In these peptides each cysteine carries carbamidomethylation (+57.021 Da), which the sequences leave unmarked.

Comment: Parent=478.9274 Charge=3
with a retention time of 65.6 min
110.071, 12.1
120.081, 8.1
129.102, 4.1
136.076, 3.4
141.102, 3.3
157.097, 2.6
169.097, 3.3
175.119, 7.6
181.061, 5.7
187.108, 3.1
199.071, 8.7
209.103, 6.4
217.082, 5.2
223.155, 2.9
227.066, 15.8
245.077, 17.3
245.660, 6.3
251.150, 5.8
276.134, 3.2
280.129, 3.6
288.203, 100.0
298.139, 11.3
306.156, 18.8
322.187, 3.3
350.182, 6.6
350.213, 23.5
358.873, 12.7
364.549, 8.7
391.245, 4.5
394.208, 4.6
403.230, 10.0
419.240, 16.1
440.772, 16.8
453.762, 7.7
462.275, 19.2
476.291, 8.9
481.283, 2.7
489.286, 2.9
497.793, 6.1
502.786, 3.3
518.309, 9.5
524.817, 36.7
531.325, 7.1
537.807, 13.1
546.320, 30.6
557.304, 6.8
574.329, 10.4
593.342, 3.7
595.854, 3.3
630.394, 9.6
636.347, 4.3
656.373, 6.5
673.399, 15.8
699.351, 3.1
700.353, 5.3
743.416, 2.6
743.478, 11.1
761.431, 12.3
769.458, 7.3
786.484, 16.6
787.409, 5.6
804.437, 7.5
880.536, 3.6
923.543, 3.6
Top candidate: EDVPAHLVK(carb)DIR
P(correct): 0.90
PTMs: carbamylation on K9
Calculated monoisotopic mass: 1433.7627 Da
Error: -1.6 ppm
Matched intensity: 60%
Backbone bonds with an ion: 10 of 11
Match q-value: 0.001
From protein: Coiled-coil domain-containing protein 80 (CCDC80, Q76M96)
Protein's organism: Homo sapiens
Observed mass: 1433.760 Da
Ions assigned: 110.071 is Imm-H | 141.102 is int. PA-CO | 169.097 is int. PA | 175.119 is y1+ | 209.103 is int. AH | 217.082 is a2+ | 223.155 is int. HL-CO | 227.066 is b2-H2O+ | 245.077 is b2+ | 251.150 is int. HL | 288.203 is y2+ | 306.156 is int. PAH | 322.187 is int. AHL | 364.549 is y9+++ | 403.230 is y3+ | 419.240 is int. PAHL | 453.762 is y7-NH3++ | 462.275 is y7++ | 497.793 is y8++ | 518.309 is int. PAHLV | 537.807 is y9-NH3++ | 546.320 is y9++ | 557.304 is y4-NH3+ | 574.329 is y4+ | 595.854 is y10++ | 656.373 is y5-NH3+ | 673.399 is y5+ | 769.458 is y6-NH3+ | 786.484 is y6+ | 923.543 is y7+

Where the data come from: This sample is of Homo sapiens origin. Spatial proteomics of human lumbar intervertebral discs from a young and an aged cadaver, sampling 11 locations (outer and inner annulus fibrosus, nucleus pulposus and transition zone) across three disc levels to build a reference proteome and describe age-related changes. Experimental condition: material: intervertebral disc; extract: 4M guanidine hydrochloride extract, tryptic peptides; fraction: high pH reversed-phase fraction 2. Protein cleavage by trypsin. Fragmentation by HCD; spectra measured on Orbitrap Fusion Lumos.